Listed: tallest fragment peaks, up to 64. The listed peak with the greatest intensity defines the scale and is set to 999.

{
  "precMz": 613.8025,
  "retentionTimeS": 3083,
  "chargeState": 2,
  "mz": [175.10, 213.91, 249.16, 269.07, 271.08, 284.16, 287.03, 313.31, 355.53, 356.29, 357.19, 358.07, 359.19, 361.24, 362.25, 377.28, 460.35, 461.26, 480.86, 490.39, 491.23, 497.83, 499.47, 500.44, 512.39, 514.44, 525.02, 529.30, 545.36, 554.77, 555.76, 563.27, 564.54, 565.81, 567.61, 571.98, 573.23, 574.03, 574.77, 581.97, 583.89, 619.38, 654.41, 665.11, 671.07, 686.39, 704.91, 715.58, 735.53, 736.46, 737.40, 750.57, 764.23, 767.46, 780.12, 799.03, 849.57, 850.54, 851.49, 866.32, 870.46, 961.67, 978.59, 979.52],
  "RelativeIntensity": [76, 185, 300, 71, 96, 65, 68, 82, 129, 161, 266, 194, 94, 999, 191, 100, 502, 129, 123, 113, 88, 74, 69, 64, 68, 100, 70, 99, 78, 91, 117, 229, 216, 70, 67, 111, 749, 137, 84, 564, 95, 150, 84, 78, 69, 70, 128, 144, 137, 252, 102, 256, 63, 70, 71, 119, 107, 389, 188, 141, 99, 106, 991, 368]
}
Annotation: y1 = 175.10; y2 = 361.24; y3 = 460.35; y4 = 573.23; y5 = 736.46; y6 = 850.54; y7 = 978.59; b2 = 249.16; b3 = 377.28; b5 = 654.41; b6 = 767.46; b7 = 866.32; y2 iso1 = 362.25; y3 iso1 = 461.26; y4 iso1 = 574.03; y5 iso1 = 737.40; y6 iso1 = 851.49; y7 iso1 = 979.52
Best hit: TM(ox)QNYLVWR
Estimated probability: 99%
Formula: C55H83N15O15S | Mass error: -0.8 ppm | Explained intensity: 51% | Backbone bonds with an ion: 7 of 8 | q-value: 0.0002 | Observed mass: 1225.590 Da

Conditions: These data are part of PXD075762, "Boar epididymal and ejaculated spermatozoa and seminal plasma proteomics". Origin (species): Sus scrofa domesticus. The study characterises the proteomes of boar epididymal spermatozoa, ejaculated spermatozoa and seminal plasma to identify seminal plasma proteins bound to ejaculated sperm. Pooled samples from several boars were separated by SDS-PAGE into 20 gel bands each, and each band was analysed by nanoLC-MS/MS, in technical triplicate for the sperm samples. The digest was prepared with trypsin. Acquired on LTQ Orbitrap Velos with CID. Low-resolution MS/MS; allow 0.5 m/z on fragment masses.